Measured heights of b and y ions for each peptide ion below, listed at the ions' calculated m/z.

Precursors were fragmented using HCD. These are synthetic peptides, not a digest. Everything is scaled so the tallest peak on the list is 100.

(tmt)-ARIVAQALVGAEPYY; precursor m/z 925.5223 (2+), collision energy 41
182.081 [11] <y1>
301.207 [6] <b1>
345.145 [61] <y2>
442.197 [24] <y3>
457.308 [13] <b2>
470.301 [100] <b7^2>
526.843 [96] <b8^2>
570.393 [4] <b3>
576.377 [28] <b9^2>
604.887 [62] <b10^2>
640.406 [11] <b11^2>
669.461 [5] <b4>
704.927 [5] <b12^2>
740.498 [10] <b5>
868.557 [15] <b6>
939.594 [33] <b7>
1052.678 [23] <b8>
1151.746 [4] <b9>
1208.768 [8] <b10>
1279.805 [5] <b11>
1408.847 [5] <b12>

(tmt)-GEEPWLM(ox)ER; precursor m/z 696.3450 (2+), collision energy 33
175.119 [72] <y1>
287.192 [13] <b1>
304.162 [18] <y2>
416.234 [41] <b2>
545.277 [100] <b3>
642.330 [16] <b4>
828.409 [59] <b5>
847.413 [23] <y6>
941.493 [48] <b6>
976.456 [8] <y7>
1088.528 [4] <b7>
1217.571 [6] <b8>

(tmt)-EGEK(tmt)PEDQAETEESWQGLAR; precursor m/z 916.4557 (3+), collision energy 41
175.119 [44] <y1>
246.156 [8] <y2>
359.213 [28] <b1>
416.262 [15] <y4>
451.771 [27] <b4^2>
500.297 [3] <b5^2>
544.320 [19] <y5>
545.277 [39] <b3>
564.819 [18] <b6^2>
622.332 [100] <b7^2>
686.361 [24] <b8^2>
721.880 [14] <b9^2>
730.399 [13] <y6>
786.401 [16] <b10^2>
817.432 [26] <y7>
836.925 [6] <b11^2>
901.446 [6] <b12^2>
946.474 [17] <y8>
965.968 [7] <b13^2>
1009.484 [3] <b14^2>
1075.517 [7] <y9>
1176.564 [12] <y10>
1243.657 [4] <b7>
1305.607 [6] <y11>
1376.644 [5] <y12>
1504.703 [5] <y13>

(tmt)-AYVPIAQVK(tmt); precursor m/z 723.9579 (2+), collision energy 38
301.207 [44] <b1>
376.276 [42] <y1>
442.792 [3] <y6^2>
464.271 [100] <b2>
475.344 [20] <y2>
563.339 [78] <b3>
603.403 [15] <y3>
660.392 [3] <b4>
674.440 [29] <y4>
773.476 [9] <b5>
787.524 [6] <y5>
844.513 [8] <b6>
884.577 [83] <y6>
972.572 [7] <b7>
983.645 [10] <y7>
1071.640 [3] <b8>
1146.708 [6] <y8>

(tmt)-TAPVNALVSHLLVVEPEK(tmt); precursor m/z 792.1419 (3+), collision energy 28
602.371 [73] <y3>
610.353 [40] <b10^2>
646.892 [7] <y9^2>
666.896 [93] <b11^2>
723.438 [93] <b12^2>
731.414 [40] <y4>
772.972 [100] <b13^2>
822.506 [47] <b14^2>
830.482 [53] <y5>
887.027 [60] <b15^2>
929.551 [33] <y6>
995.609 [7] <b8>
1042.635 [33] <y7>
1082.641 [13] <b9>
1155.719 [7] <y8>

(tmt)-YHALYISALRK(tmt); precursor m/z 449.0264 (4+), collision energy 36
265.650 [83] <b2^2>
301.168 [27] <b3^2>
357.710 [8] <b4^2>
358.753 [3] <y4^2>
376.276 [18] <y1>
393.234 [48] <b1>
402.269 [28] <y5^2>
439.242 [3] <b5^2>
458.811 [46] <y6^2>
467.624 [1] <y10^3>
530.292 [66] <b2>
540.342 [100] <y7^2>
596.884 [46] <y8^2>
601.330 [35] <b3>
632.403 [20] <y9^2>
714.414 [8] <b4>
803.530 [6] <y5>
877.477 [2] <b5>
916.614 [2] <y6>
1079.677 [1] <y7>

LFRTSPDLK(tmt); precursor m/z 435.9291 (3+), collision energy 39
261.160 [3] <b2>
303.174 [1] <b5^2>
351.223 [3] <y4^2>
376.276 [100] <y1>
417.261 [7] <b3>
489.360 [42] <y2>
518.309 [3] <b4>
523.314 [7] <y7^2>
596.848 [13] <y8^2>
604.387 [19] <y3>
605.341 [19] <b5>
701.440 [4] <y4>
817.420 [25] <b7>
889.519 [1] <y6>

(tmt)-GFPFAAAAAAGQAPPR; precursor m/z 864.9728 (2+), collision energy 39
175.119 [19] <y1>
272.172 [5] <y2>
287.192 [100] <b1>
369.224 [42] <y3>
434.260 [82] <b2>
440.262 [13] <y4>
568.320 [3] <y5>
625.342 [9] <y6>
678.381 [19] <b4>
696.379 [8] <y7>
749.418 [19] <b5>
767.416 [9] <y8>
820.456 [13] <b6>
838.453 [12] <y9>
891.493 [11] <b7>
909.490 [14] <y10>
962.530 [8] <b8>
980.527 [14] <y11>
1033.567 [7] <b9>
1051.564 [12] <y12>
1104.604 [3] <b10>
1161.625 [2] <b11>
1198.633 [6] <y13>
1289.684 [3] <b12>
1295.686 [32] <y14>
1360.721 [1] <b13>
1442.754 [2] <y15>

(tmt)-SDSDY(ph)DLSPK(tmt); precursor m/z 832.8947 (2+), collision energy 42
317.202 [21] <b1>
376.276 [28] <y1>
432.229 [55] <b2>
473.328 [100] <y2>
519.261 [6] <b3>
560.361 [22] <y3>
634.288 [37] <b4>
673.445 [18] <y4>
788.472 [3] <y5>
877.318 [5] <b5>
992.345 [37] <b6>
1031.501 [2] <y6>
1105.429 [5] <b7>
1192.461 [3] <b8>

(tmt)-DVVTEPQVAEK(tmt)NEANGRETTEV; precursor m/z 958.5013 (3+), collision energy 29
345.197 [43] <b1>
348.177 [2] <y3>
444.266 [33] <b2>
543.334 [36] <b3>
644.382 [17] <b4>
773.424 [84] <b5>
788.910 [35] <y12^2>
791.389 [9] <y7>
827.974 [23] <b11^2>
853.431 [10] <y13^2>
884.996 [14] <b12^2>
888.950 [19] <y14^2>
938.484 [15] <y15^2>
949.517 [40] <b13^2>
976.469 [22] <y9>
985.036 [15] <b14^2>
998.536 [11] <b7>
1042.057 [15] <b15^2>
1051.040 [100] <y17^2>
1070.568 [3] <b16^2>
1097.604 [5] <b8>
1105.512 [4] <y10>
1115.561 [10] <y18^2>
1166.085 [34] <y19^2>
1168.641 [3] <b9>
1215.619 [25] <y20^2>
1219.555 [12] <y11>
1265.153 [21] <y21^2>
1297.684 [5] <b10>
1576.813 [4] <y12>
1705.855 [3] <y13>
1776.893 [3] <y14>

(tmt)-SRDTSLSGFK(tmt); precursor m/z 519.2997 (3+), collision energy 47
237.155 [21] <b2^2>
262.176 [4] <y2^2>
294.669 [56] <b3^2>
317.202 [14] <b1>
345.193 [9] <b4^2>
376.276 [100] <y1>
388.709 [15] <b5^2>
445.251 [5] <b6^2>
473.303 [8] <b2>
488.767 [7] <b7^2>
517.277 [10] <b8^2>
523.344 [23] <y2>
580.366 [40] <y3>
588.330 [6] <b3>
590.812 [2] <b9^2>
667.398 [47] <y4>
689.378 [2] <b4>
776.410 [7] <b5>
780.482 [6] <y5>
867.514 [2] <y6>
889.494 [2] <b6>
968.561 [2] <y7>
976.526 [3] <b7>
1033.548 [5] <b8>
1180.616 [2] <b9>

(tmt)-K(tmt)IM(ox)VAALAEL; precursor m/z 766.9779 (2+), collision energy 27
261.145 [2] <y2>
332.182 [3] <y3>
445.266 [1] <y4>
509.330 [11] <b5^2>
516.303 [1] <y5>
544.849 [31] <b6^2>
601.391 [72] <b7^2>
636.909 [80] <b8^2>
700.512 [1] <b2>
701.431 [100] <b9^2>
946.616 [2] <b4>
1017.653 [3] <b5>
1088.690 [3] <b6>
1201.774 [3] <b7>
1272.811 [3] <b8>